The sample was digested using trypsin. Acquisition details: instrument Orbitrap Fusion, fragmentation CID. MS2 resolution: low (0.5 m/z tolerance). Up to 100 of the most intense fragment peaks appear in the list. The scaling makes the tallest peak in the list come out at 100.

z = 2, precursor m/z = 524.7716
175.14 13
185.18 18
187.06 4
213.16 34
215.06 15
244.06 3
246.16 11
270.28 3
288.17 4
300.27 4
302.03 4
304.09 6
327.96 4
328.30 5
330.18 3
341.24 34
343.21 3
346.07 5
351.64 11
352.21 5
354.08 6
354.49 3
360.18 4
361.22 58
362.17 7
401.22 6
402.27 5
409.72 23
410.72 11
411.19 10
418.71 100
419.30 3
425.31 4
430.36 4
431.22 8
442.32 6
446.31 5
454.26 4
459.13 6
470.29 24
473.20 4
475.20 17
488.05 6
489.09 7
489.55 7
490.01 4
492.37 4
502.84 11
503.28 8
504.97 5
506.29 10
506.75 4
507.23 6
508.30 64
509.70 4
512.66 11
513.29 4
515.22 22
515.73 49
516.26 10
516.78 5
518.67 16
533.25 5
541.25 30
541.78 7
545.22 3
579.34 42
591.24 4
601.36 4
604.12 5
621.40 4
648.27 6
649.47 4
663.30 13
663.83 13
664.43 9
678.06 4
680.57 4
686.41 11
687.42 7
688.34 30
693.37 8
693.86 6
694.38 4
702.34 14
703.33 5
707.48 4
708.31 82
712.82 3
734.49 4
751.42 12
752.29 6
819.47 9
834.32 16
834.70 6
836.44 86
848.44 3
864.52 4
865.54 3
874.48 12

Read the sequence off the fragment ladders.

Neutral precursor mass: 1047.529 Da, from m/z 524.7716 at charge 2+.

y-ion series, C-terminus onward, starting at 19.018 (water plus a proton):
y1 175.14: +156.12 = R
y2 304.09: +128.95 = E
y3 361.22: +57.13 = G
y4 508.30: +147.08 = F
y5 579.34: +71.04 = A
y6 708.31: +128.97 = E
y7 836.44: +128.13 = K/Q
Intact peptide (MH+) less the final y ion: 212.10 = possibly D + P, or L/I + V

Starting from a proton (1.007), the b series reads from the N-terminus:
b2 213.16: +212.15 = possibly D + P, or L/I + V
b3 341.24: +128.08 = K/Q
b4 470.29: +129.05 = E
b5 541.25: +70.96 = A
b6 688.34: +147.09 = F
b(n) 874.48: +186.14 = possibly W, or A + D, or E + G, or S + V
From the last b ion to the whole peptide (MH+ - H2O): 156.05 = R

Reading, N- to C-terminus: [212.15 Da](K/Q)EAFGER (unresolved stretches are given as masses).

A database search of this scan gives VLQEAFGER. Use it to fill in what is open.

VL weighs 212.152, for the gap of 212.15.
The peptide's calculated mass is 1047.535 Da.

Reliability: very strong
Peak identities:
ion	m/z
y1	175.14
a2	185.18
b2	213.16
y2	304.09
b3	341.24
y3-H2O	343.21
y3	361.22
y3 13C	362.17
y7++	418.71
b4	470.29
y8++	475.20
y4	508.30
parent-H2O++	515.73
b5	541.25
y5	579.34
b6	688.34
y6	708.31
y7	836.44
b8	874.48